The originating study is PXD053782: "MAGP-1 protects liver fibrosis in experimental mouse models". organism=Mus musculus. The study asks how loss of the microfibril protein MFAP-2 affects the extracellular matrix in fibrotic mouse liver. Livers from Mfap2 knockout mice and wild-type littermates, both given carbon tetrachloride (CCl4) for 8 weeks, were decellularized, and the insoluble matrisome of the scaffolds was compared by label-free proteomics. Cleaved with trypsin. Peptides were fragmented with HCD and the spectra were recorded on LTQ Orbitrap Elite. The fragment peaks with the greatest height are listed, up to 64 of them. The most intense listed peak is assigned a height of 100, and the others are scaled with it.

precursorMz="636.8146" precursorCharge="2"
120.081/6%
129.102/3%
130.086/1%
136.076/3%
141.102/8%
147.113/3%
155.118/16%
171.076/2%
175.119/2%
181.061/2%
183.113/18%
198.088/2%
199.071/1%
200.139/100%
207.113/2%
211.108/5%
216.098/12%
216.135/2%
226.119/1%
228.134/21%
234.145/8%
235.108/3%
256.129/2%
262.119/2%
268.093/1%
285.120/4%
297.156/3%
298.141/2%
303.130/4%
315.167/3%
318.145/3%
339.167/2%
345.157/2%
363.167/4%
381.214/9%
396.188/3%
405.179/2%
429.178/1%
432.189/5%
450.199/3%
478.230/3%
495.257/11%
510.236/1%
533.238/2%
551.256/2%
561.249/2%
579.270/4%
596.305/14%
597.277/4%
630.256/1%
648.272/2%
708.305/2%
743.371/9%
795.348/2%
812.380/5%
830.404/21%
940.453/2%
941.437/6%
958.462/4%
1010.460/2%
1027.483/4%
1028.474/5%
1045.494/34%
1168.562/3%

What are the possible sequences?
NISQSFTNFSK - near certain

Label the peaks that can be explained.
200.139 is a2, 1045.494 is y9, 228.134 is b2, 830.404 is y7, 596.305 is y5, 216.098 is internal-SQ, 495.257 is y4, 381.214 is y3, 743.371 is y6, 234.145 is y2, 120.081 is Imm-F, 941.437 is y8-NH3, 211.108 is b2-NH3, 1028.474 is y9-NH3, 363.167 is internal-QSF, 958.462 is y8, 1027.483 is y9-H2O, 285.120 is internal-SQS-H2O, 303.130 is internal-SQS, 129.102 is y1-H2O, 235.108 is internal-SF, 147.113 is y1, 315.167 is b3, 450.199 is internal-SQSF, 478.230 is y4-NH3, 297.156 is b3-H2O, 262.119 is internal-NF, 940.453 is y8-H2O, 207.113 is internal-SF-CO, 298.141 is b3-NH3, 216.135 is y2-H2O, 198.088 is internal-SQ-H2O, 345.157 is internal-QSF-H2O, 130.086 is y1-NH3, 510.236 is internal-FTNF

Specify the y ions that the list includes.
y1, y2, y3, y4, y5, y6, y7, y8 and y9.

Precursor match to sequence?
Expected m/z 636.8146; deviation 0.0 ppm.